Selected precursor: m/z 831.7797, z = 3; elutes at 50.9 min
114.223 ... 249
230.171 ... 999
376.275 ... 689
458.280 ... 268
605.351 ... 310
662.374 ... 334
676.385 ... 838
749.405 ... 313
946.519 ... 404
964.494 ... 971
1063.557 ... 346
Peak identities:
230.17,intact tag
376.28,y1
458.28,b2
605.35,b3
662.37,b4
676.39,y4
749.41,b5
946.52,y7
964.49,b7
1063.56,b8
Peptide call: [+229.1629]-DIFGSTNVQTGVVGNVGNEK[+229.1629] (0.90)
Mass error: -4.2 ppm
Residues whose order the peaks leave open: D1-I2, T6-N7, Q9-V13, G14-V16, G17-E19

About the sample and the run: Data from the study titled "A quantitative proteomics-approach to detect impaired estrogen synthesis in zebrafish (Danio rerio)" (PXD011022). The sample comes from Danio rerio. Sample conditions: material: liver; time: 21 days exposure. Digestion: trypsin. Spectrometer: Q Exactive.